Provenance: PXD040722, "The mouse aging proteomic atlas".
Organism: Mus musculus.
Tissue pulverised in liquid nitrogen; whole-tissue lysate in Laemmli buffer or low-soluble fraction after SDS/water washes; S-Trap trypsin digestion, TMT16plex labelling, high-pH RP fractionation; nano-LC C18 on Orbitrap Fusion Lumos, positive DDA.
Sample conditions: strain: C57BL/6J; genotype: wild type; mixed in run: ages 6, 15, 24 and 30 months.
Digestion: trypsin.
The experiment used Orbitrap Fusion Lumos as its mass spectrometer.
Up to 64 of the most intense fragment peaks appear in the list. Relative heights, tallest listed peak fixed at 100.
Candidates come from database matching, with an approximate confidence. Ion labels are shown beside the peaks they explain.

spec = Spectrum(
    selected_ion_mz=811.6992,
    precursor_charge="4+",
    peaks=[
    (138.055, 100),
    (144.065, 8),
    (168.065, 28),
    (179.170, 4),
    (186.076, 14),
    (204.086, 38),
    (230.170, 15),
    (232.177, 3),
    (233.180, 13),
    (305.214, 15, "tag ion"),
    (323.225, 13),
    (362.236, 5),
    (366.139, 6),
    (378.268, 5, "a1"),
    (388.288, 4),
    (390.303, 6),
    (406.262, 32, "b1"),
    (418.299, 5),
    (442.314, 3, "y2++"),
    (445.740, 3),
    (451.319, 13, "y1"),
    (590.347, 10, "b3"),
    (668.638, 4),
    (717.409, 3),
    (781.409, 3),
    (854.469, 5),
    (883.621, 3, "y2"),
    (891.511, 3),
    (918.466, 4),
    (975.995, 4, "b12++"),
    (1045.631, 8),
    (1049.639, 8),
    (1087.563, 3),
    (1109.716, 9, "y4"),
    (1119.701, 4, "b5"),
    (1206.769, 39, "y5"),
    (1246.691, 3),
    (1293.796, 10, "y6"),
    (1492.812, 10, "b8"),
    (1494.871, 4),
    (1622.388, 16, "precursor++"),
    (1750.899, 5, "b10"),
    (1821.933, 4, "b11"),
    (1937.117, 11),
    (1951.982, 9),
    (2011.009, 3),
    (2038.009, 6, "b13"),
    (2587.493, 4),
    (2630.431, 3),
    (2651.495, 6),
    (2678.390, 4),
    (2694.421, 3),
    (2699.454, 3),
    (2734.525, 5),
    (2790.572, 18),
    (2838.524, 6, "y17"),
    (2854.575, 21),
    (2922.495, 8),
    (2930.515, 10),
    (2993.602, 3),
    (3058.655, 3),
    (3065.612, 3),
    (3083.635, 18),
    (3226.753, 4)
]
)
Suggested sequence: [TMTpro]-TPSPK[TMTpro]EEDEEAESPPEK[TMTpro]K[TMTpro], probability 99%
Modified residues: a TMTpro tag on the N-terminus, a TMTpro tag on K5, a TMTpro tag on K17 and a TMTpro tag on K18
Calculated monoisotopic mass: 3242.7664 Da
Share of listed intensity explained: 30%
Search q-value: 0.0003
Protein match: Nuclear ubiquitous casein and cyclin-dependent kinase substrate 1 (Nucks1, Q80XU3)
Protein positions: 202-219
Taxon: Mus musculus
Order not shown by the fragments: P2-S3, P4-K5, E6-D8, P15-E16